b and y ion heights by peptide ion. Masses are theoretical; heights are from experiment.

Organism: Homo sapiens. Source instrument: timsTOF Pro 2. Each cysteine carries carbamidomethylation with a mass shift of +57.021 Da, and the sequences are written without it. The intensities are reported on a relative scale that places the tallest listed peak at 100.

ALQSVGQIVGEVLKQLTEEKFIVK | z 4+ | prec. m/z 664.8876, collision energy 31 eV
{313.187, 60} <b3> / {400.219, 57} <b4> / {681.903, 100} <y11++> / {684.367, 69} <b7> / {738.445, 74} <y12++> / {881.011, 84} <y15++>
{892.514, 58} <y7> / {930.546, 68} <y16++> / {987.088, 52} <y17++> / {1079.628, 50} <y19++> / {1475.883, 35} <y12>

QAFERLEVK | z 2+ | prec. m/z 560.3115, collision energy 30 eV
{347.171, 64} <b3> / {476.214, 35} <b4> / {488.308, 32} <y4> / {644.409, 5} <y5> / {745.399, 44} <b6> / {773.452, 37} <y6>
{874.442, 61} <b7> / {920.520, 100} <y7> / {973.510, 41} <b8> / {991.557, 23} <y8>

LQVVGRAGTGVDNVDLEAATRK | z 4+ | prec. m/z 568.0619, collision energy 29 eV
{242.150, 49} <b2> / {327.208, 42} <b6++> / {338.193, 40} <y6++> / {341.218, 45} <b3> / {394.735, 38} <y7++> / {404.262, 29} <y3>
{440.287, 2} <b4> / {441.761, 27} <b9++> / {452.248, 26} <y8++> / {475.299, 49} <y4> / {501.783, 28} <y9++> / {546.336, 66} <y5>
{558.804, 5} <y10++> / {577.320, 29} <b12++> / {616.318, 29} <y11++> / {634.341, 43} <b13++> / {653.409, 35} <b6> / {665.852, 21} <y12++>
{675.378, 31} <y6> / {683.875, 30} <b14++> / {694.362, 34} <y13++> / {741.389, 37} <b15++> / {773.397, 25} <y15++> / {781.468, 25} <b8>
{788.462, 37} <y7> / {808.916, 18} <y16++> / {882.516, 23} <b9> / {903.489, 100} <y8> / {915.477, 26} <y18++> / {939.537, 15} <b10>
{965.011, 27} <y19++> / {1002.558, 13} <y9> / {1014.545, 11} <y20++> / {1038.605, 6} <b11> / {1116.601, 13} <y10> / {1153.632, 10} <b12>
{1231.628, 9} <y11> / {1481.771, 14} <b15>

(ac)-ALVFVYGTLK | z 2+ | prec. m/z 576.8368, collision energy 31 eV
{227.139, 33} <b2> / {326.207, 61} <b3> / {418.266, 41} <y4> / {473.276, 49} <b4> / {572.344, 4} <b5> / {581.329, 28} <y5>
{680.398, 100} <y6> / {827.466, 58} <y7> / {926.535, 59} <y8>

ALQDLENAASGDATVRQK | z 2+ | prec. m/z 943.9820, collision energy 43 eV
{530.341, 39} <y4> / {541.298, 35} <b5> / {631.389, 31} <y5> / {702.426, 18} <y6> / {784.384, 20} <b7> / {817.453, 37} <y7>
{855.421, 100} <b8> / {874.474, 9} <y8> / {926.458, 30} <b9> / {961.506, 10} <y9> / {1013.490, 27} <b10> / {1032.543, 24} <y10>
{1103.580, 32} <y11> / {1185.538, 19} <b12> / {1217.623, 26} <y12> / {1346.666, 35} <y13> / {1456.691, 17} <b15>

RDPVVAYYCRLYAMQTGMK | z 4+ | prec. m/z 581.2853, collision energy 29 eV
{272.135, 65} <b2> / {319.685, 56} <b6++> / {369.188, 44} <b3> / {436.222, 50} <y4> / {468.257, 77} <b4> / {564.281, 40} <y5>
{567.325, 72} <b5> / {638.362, 25} <b6> / {640.814, 57} <b10++> / {679.823, 72} <y11++> / {695.321, 32} <y6> / {697.356, 53} <b11++>
{761.354, 39} <y12++> / {766.359, 29} <y7> / {842.886, 100} <y13++> / {878.404, 69} <y14++> / {927.939, 47} <y15++> / {929.422, 20} <y8>

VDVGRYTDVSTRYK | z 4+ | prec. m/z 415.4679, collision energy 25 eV
{310.176, 50} <y2> / {466.277, 23} <y3> / {567.325, 31} <y4> / {654.357, 100} <y5> / {673.347, 62} <y11++> / {753.425, 42} <y6>
{868.452, 40} <y7> / {906.432, 7} <b8> / {969.500, 34} <y8>

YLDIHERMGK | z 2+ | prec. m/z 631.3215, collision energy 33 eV
{277.155, 48} <b2> / {335.175, 46} <y3> / {392.182, 99} <b3> / {491.276, 69} <y4> / {505.266, 53} <b4> / {620.318, 87} <y5>
{642.325, 37} <b5> / {757.377, 100} <y6> / {771.367, 30} <b6> / {870.461, 29} <y7> / {927.468, 39} <b7> / {985.488, 56} <y8>
{1058.509, 50} <b8> / {1098.572, 31} <y9> / {1115.530, 21} <b9>

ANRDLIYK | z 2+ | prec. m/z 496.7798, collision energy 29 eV
{310.176, 48} <y2> / {342.188, 100} <b3> / {423.260, 26} <y3> / {457.215, 78} <b4> / {536.344, 46} <y4> / {570.299, 77} <b5>
{683.383, 66} <b6> / {807.472, 50} <y6> / {846.447, 34} <b7>

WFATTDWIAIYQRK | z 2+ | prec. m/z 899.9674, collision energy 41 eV
{334.155, 66} <b2> / {405.192, 53} <b3> / {431.272, 31} <y3> / {506.240, 22} <b4> / {594.336, 64} <y4> / {607.287, 51} <b5>
{707.420, 34} <y5> / {722.314, 51} <b6> / {778.457, 73} <y6> / {891.541, 100} <y7> / {1021.478, 38} <b8> / {1077.620, 34} <y8>
{1192.647, 50} <y9> / {1293.695, 32} <y10> / {1368.662, 38} <b11> / {1394.743, 44} <y11> / {1465.780, 5} <y12>

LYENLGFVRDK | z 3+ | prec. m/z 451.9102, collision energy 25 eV
{417.745, 61} <y7++> / {474.767, 63} <y8++> / {517.309, 44} <y4> / {539.288, 100} <y9++> / {604.309, 73} <b10++> / {620.820, 78} <y10++>
{664.378, 34} <y5> / {721.399, 41} <y6> / {834.483, 51} <y7> / {948.526, 64} <y8> / {1077.569, 92} <y9>